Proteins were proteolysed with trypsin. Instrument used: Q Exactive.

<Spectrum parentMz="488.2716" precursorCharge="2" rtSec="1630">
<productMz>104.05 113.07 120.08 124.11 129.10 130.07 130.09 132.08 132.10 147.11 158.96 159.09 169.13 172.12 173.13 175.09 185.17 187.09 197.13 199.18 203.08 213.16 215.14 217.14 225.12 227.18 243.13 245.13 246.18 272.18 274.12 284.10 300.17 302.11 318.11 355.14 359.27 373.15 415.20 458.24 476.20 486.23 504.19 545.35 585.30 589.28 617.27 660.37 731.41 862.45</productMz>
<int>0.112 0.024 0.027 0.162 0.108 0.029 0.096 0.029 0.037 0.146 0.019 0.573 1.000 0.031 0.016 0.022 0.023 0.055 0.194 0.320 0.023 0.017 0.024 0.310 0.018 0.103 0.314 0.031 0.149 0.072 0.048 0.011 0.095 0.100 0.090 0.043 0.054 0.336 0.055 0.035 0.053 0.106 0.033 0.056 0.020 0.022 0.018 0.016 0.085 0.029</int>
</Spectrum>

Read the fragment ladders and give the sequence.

At charge 2+, a precursor m/z of 488.2716 gives a neutral mass of 974.529 Da.

y series from the C-terminal end, starting value H2O + H+ (19.018):
y1 147.11: +128.09 = K
y2 246.18: +99.07 = V
y3 359.27: +113.09 = L/I
y4 545.35: +186.08 = W
y5 660.37: +115.02 = D
y6 731.41: +71.04 = A
y7 862.45: +131.04 = M
End of the y ladder to MH+: 113.09 = L/I

b ladder, read from the N-terminal end, beginning with a proton (1.007):
b2 245.13: +244.12 = possibly F + P, or L/I + M
b? 617.27: +372.14 = tentatively W + W
Difference between MH+ less water and the last b ion: 340.26 = residues left unassigned

Match: LMADWLVK, calculated mass 974.526 Da. The masses do not tell L from I, so that choice is not read from the ladders.

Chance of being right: 99%
Peak labels:
159.09: imm. W
373.15: internal ADW
217.14: a2
246.18: y2
147.11: y1
104.05: imm. M
129.10: y1-H2O
486.23: internal ADWL
130.09: y1-NH3
318.11: internal MAD
731.41: y6
545.35: y4
415.20: internal DWL
359.27: y3
504.19: internal MADW
245.13: b2
862.45: y7
589.28: a5
617.27: b5
660.37: y5